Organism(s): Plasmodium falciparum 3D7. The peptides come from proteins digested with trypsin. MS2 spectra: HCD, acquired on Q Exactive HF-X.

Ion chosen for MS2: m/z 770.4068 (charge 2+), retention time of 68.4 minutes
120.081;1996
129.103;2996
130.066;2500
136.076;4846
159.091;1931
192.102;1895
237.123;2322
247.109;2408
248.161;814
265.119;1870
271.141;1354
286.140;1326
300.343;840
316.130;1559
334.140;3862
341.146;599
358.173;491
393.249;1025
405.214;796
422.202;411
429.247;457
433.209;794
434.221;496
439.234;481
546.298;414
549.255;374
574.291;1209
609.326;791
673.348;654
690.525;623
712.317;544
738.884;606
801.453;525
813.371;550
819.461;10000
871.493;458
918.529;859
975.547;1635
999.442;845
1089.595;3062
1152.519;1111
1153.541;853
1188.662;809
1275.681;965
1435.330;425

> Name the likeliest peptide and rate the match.
* YTSVNGVPLSEFVK (confidence 99%)

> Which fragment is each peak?
y3 (393.249); y5 (609.326); y7 (819.461); y8 (918.529); y9 (975.547); y10 (1089.595); y11 (1188.662); y12 (1275.681); b2 (265.119); y1-H2O (129.103); y7-H2O (801.453); b2-H2O (247.109); b3-H2O (334.140); b4-H2O (433.209); a2 (237.123); internal-VNG (271.141); internal-SVNG (358.173); internal-PLSEF (574.291); immonium F (120.081); immonium Y (136.076)

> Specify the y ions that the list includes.
y3, y5, y7, y8, y9, y10, y11 and y12.

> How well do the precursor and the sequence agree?
The calculated m/z is 770.4063, so the error is +0.6 ppm.

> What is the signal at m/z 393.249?
The signal at m/z 393.249 is annotated y3: the last 3 residues (FVK), charge 1+.

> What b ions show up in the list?
b2.